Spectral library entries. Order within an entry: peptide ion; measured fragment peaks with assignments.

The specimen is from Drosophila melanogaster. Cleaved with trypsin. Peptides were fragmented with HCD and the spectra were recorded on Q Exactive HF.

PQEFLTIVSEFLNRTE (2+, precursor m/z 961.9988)
136.076	193	?
147.113	89	?
159.091	84	?
173.128	99	?
175.119	86	?
191.081	352	?
195.993	93	?
198.124	186	a(2)
226.119	797	b(2)
258.108	163	int QE
274.126	92	?
274.388	124	?
280.672	85	?
302.744	165	?
302.782	175	?
322.155	317	?
327.164	97	a(3)
350.150	320	?
355.160	830	b(3)
462.268	81	?
473.239	92	?
474.235	156	a(4)
479.193	144	?
502.228	424	b(4)
519.253	119	y(4)
558.625	96	?
587.317	166	?
698.350	292	b(6)-H2O
716.357	111	b(6)
761.415	117	?
779.401	297	y(6)
833.362	91	?
908.448	108	y(7)
944.493	94	?
978.470	344	y(8)-NH3
995.483	660	y(8)
1021.484	108	?
1094.558	960	y(9)
1095.543	448	?
1106.523	166	?
1184.551	425	?
1207.628	576	y(10)
1208.607	392	?
1308.682	999	y(11)
1421.768	173	y(12)
1422.757	378	?
1568.823	405	y(13)
1697.854	424	y(14)
Confidence in the match: near certain, 99%